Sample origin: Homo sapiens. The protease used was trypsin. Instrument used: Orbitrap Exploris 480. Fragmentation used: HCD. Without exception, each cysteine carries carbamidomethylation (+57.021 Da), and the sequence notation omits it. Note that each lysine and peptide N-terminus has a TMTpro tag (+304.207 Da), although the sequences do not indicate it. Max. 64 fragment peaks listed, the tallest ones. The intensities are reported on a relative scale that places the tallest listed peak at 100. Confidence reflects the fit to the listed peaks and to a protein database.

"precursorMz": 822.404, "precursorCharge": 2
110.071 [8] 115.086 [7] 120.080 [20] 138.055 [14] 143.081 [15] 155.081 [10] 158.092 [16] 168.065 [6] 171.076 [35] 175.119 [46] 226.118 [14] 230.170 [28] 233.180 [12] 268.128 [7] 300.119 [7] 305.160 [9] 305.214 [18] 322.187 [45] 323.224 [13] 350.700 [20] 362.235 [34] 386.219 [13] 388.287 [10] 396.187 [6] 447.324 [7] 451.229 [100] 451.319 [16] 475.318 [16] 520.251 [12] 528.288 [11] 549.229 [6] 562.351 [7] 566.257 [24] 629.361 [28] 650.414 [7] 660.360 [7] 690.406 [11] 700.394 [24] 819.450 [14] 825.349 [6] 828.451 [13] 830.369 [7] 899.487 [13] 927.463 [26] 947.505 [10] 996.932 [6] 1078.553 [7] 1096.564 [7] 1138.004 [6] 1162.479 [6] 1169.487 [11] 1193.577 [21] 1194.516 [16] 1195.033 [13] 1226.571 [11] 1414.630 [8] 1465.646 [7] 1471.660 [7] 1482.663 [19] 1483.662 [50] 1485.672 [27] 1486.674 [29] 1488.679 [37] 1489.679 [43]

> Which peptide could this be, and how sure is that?
GISQEQMN[+0.9840]EFR
How sure: confident
Lower-ranked matches: -

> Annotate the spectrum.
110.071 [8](?) 115.086 [7](?) 120.080 [20](immonium F) 138.055 [14](?) 143.081 [15](?) 155.081 [10](?) 158.092 [16](y1-NH3) 168.065 [6](?) 171.076 [35](?) 175.119 [46](y1) 226.118 [14](?) 230.170 [28](?) 233.180 [12](?) 268.128 [7](?) 300.119 [7](?) 305.160 [9](y2-NH3) 305.214 [18](intact tag) 322.187 [45](y2) 323.224 [13](?) 350.700 [20](?) 362.235 [34](b1) 386.219 [13](?) 388.287 [10](?) 396.187 [6](?) 447.324 [7](a2) 451.229 [100](y3) 451.319 [16](?) 475.318 [16](b2) 520.251 [12](?) 528.288 [11](?) 549.229 [6](y4-NH3) 562.351 [7](b3) 566.257 [24](y4) 629.361 [28](?) 650.414 [7](?) 660.360 [7](?) 690.406 [11](b4) 700.394 [24](?) 819.450 [14](b5) 825.349 [6](y6) 828.451 [13](?) 830.369 [7](?) 899.487 [13](?) 927.463 [26](?) 947.505 [10](b6) 996.932 [6](?) 1078.553 [7](b7) 1096.564 [7](?) 1138.004 [6](?) 1162.479 [6](?) 1169.487 [11](y9) 1193.577 [21](b8) 1194.516 [16](?) 1195.033 [13](?) 1226.571 [11](?) 1414.630 [8](?) 1465.646 [7](?) 1471.660 [7](?) 1482.663 [19](?) 1483.662 [50](?) 1485.672 [27](?) 1486.674 [29](?) 1488.679 [37](?) 1489.679 [43](?)

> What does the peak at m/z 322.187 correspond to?
The ion at m/z 322.187 is y2, corresponding to the last 2 residues (FR), charge 1+.

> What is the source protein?
Alpha-actinin-1 (ACTN1, P12814), residues 742 to 752.

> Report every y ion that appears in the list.
y1, y2, y3, y4, y6 and y9.